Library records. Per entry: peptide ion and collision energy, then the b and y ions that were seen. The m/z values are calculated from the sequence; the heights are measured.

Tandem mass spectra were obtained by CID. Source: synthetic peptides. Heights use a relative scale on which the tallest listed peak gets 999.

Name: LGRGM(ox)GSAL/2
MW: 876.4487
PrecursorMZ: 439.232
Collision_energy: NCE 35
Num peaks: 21
132.102 121 y1+
171.113 15 b2+
203.139 404 y2+
266.139 8 b5++
290.171 24 y3+
294.650 27 b6++
327.214 140 b3+
338.166 88 b7++
347.193 56 y4+
354.179 18 y7++
373.684 999 b8++
382.690 217 y8++
384.235 61 b4+
494.228 13 y5+
531.271 224 b5+
551.249 31 y6+
588.292 126 b6+
675.324 715 b7+
707.350 39 y7+
746.361 744 b8+
764.372 113 y8+

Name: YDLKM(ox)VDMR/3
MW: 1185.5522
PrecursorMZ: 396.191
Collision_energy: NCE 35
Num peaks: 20
175.119 46 y1+
211.097 18 y3++
279.098 306 b2+
306.159 448 y2+
334.149 95 y5++
334.160 95 b5++
383.694 80 b6++
392.182 3 b3+
398.196 2 y6++
421.186 172 y3+
441.207 188 b7++
454.738 999 y7++
512.252 669 y8++
520.255 217 y4+
520.277 217 b4+
667.290 86 y5+
667.312 86 b5+
766.380 2 b6+
795.385 2 y6+
881.407 2 b7+

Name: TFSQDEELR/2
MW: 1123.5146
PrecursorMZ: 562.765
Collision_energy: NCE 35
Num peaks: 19
175.119 21 y1+
249.123 212 b2+
288.203 65 y2+
331.161 9 y5++
336.155 29 b3+
395.190 3 y6++
417.246 48 y3+
438.707 105 y7++
464.214 14 b4+
512.241 65 y8++
546.288 65 y4+
579.241 24 b5+
661.315 124 y5+
708.284 13 b6+
789.374 91 y6+
837.326 32 b7+
876.406 999 y7+
950.410 20 b8+
1023.474 3 y8+

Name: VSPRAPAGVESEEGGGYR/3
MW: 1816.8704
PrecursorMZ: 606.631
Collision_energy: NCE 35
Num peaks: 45
175.119 40 y1+
187.108 46 b2+
198.106 4 y3++
255.127 13 y5++
256.153 15 b5++
284.160 9 b3+
304.679 8 b6++
338.182 52 y2+
340.198 15 b7++
368.709 100 b8++
384.170 21 y7++
395.204 162 y3+
418.243 195 b9++
427.686 111 y8++
440.262 59 b4+
452.225 285 y4+
482.764 521 b10++
492.207 124 y9++
509.247 999 y5+
511.299 148 b5+
526.280 234 b11++
541.741 103 y10++
570.252 310 y11++
590.801 670 b12++
638.289 710 y6+
654.297 61 y13++
655.323 966 b13++
679.389 107 b7+
683.833 297 b14++
689.815 62 y14++
712.344 170 b15++
736.410 230 b8+
740.855 94 b16++
767.332 489 y7+
816.392 954 y16++
822.387 124 b17++
835.478 401 b9+
854.364 580 y8+
859.908 119 y17++
964.521 161 b10+
983.406 237 y9+
1051.553 10 b11+
1082.475 4 y10+
1139.496 5 y11+
1180.596 5 b12+